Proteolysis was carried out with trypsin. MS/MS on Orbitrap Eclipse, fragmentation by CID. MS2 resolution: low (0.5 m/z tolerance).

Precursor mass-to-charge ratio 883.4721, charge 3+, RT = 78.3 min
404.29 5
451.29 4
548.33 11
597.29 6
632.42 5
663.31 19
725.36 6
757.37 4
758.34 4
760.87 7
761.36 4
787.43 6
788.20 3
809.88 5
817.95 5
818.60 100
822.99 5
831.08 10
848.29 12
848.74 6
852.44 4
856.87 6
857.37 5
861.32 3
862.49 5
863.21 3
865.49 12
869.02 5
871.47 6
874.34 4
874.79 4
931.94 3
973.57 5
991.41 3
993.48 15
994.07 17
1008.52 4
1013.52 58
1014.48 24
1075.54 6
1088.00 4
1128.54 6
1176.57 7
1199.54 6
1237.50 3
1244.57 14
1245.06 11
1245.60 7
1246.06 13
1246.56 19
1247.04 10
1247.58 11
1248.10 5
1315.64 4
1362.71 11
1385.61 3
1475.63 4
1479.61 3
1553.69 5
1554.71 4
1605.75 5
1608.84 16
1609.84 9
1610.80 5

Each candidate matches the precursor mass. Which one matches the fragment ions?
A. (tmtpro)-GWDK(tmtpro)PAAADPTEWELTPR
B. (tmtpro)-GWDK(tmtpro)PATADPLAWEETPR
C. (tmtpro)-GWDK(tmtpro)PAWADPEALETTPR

Choice C, (tmtpro)-GWDK(tmtpro)PAWADPEALETTPR.

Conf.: confident, 99%
Labelled peaks: [(548.33, "b2"), (632.42, "b6++"), (663.31, "b3"), (725.36, "b7++"), (787.43, "y7"), (818.60, "b9++"), (993.48, "y15++"), (1013.52, "y9"), (1014.48, "y9 isotope"), (1088.00, "b14++"), (1128.54, "y10"), (1199.54, "y11"), (1385.61, "y12"), (1553.69, "y14"), (1554.71, "y14 isotope")]